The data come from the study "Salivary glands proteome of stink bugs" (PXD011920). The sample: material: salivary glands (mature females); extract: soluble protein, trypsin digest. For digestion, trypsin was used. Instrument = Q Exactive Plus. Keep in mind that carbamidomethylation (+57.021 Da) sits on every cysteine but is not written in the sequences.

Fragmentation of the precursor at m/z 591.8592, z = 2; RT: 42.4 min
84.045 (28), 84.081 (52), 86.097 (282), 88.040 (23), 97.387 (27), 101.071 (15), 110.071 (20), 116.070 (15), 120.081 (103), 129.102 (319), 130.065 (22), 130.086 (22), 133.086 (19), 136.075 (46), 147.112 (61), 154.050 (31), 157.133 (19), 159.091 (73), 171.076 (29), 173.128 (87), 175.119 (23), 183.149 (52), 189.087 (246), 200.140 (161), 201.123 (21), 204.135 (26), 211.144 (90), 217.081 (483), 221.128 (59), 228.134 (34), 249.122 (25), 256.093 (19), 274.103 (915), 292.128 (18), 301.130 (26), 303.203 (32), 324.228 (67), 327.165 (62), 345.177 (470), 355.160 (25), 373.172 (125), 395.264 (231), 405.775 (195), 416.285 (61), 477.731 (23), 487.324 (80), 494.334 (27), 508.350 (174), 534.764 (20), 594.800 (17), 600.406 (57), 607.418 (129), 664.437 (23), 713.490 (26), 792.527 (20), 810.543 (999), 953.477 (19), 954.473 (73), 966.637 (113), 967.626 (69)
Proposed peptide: SEGVPLIAIVGK
Certainty: confident, 99%
Error: +1.6 ppm | Explained intensity: 81% | Bond coverage: 10 of 11 | Neutral mass: 1181.704 Da | Stretches of unproven order: S1-E2
Peak assignments:
84.045 28 imm(E-H2O)
84.081 52 imm(K-NH3)
86.097 282 imm(L/I)
88.040 23 ?
97.387 27 ?
101.071 15 ?
110.071 20 ?
116.070 15 ?
120.081 103 ?
129.102 319 y1-H2O+
130.065 22 ?
130.086 22 y1-NH3+
133.086 19 ?
136.075 46 ?
147.112 61 y1+
154.050 31 ?
157.133 19 ?
159.091 73 ?
171.076 29 ?
173.128 87 ?
175.119 23 ?
183.149 52 int PL-CO
189.087 246 a2+
200.140 161 ?
201.123 21 ?
204.135 26 y2+
211.144 90 int PL
217.081 483 b2+
221.128 59 ?
228.134 34 ?
249.122 25 ?
256.093 19 b3-H2O+
274.103 915 b3+
292.128 18 ?
301.130 26 ?
303.203 32 y3+
324.228 67 int PLI
327.165 62 ?
345.177 470 a4+
355.160 25 b4-H2O+
373.172 125 b4+
395.264 231 int PLIA
405.775 195 y8++
416.285 61 y4+
477.731 23 ?
487.324 80 y5+
494.334 27 ?
508.350 174 int PLIAI
534.764 20 ?
594.800 17 ?
600.406 57 y6+
607.418 129 int PLIAIV
664.437 23 ?
713.490 26 y7+
792.527 20 ?
810.543 999 y8+
953.477 19 ?
954.473 73 ?
966.637 113 y10+
967.626 69 ?